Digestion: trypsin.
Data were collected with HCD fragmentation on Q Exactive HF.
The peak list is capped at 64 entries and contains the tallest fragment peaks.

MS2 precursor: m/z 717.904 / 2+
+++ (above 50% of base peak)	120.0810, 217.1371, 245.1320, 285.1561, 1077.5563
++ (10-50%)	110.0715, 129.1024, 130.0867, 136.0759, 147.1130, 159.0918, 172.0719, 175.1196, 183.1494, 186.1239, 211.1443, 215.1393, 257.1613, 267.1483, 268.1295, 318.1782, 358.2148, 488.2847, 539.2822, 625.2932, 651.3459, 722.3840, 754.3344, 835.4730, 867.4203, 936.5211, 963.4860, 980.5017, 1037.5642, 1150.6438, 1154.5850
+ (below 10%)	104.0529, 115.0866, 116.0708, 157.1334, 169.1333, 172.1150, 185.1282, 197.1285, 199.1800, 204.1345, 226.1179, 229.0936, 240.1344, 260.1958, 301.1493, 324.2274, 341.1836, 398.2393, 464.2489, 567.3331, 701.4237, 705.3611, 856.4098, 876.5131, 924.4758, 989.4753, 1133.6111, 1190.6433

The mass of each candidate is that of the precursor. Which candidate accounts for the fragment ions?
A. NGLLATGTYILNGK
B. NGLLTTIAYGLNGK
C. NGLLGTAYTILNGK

B (NGLLTTIAYGLNGK). The b and y ions that match come to 8 for A, 13 for B and 8 for C.

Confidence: 0.99
Ions assigned:
* 129.1024 = y1-H2O
* 130.0867 = y1-NH3
* 136.0759 = immonium Y
* 147.1130 = y1
* 157.1334 = internal IA-CO
* 172.0719 = b2
* 185.1282 = internal IA
* 186.1239 = y2-H2O
* 197.1285 = internal LT-H2O
* 204.1345 = y2
* 215.1393 = internal LT
* 257.1613 = a3
* 267.1483 = b3-H2O
* 268.1295 = b3-NH3
* 285.1561 = b3
* 301.1493 = y3-NH3
* 318.1782 = y3
* 398.2393 = b4
* 488.2847 = y5
* 651.3459 = y6
* 705.3611 = y7-NH3
* 722.3840 = y7
* 835.4730 = y8
* 936.5211 = y9
* 1037.5642 = y10
* 1133.6111 = y11-NH3
* 1150.6438 = y11
Further peaks fit a co-eluting peptide: MLLPLIENGSYGK, 2+, precursor 717.89. Ions: b2 245.1320, b3 358.2148, y6 625.2932, y7 754.3344, y8 867.4203, y9 980.5017, y10 1077.5563, y11 1190.6433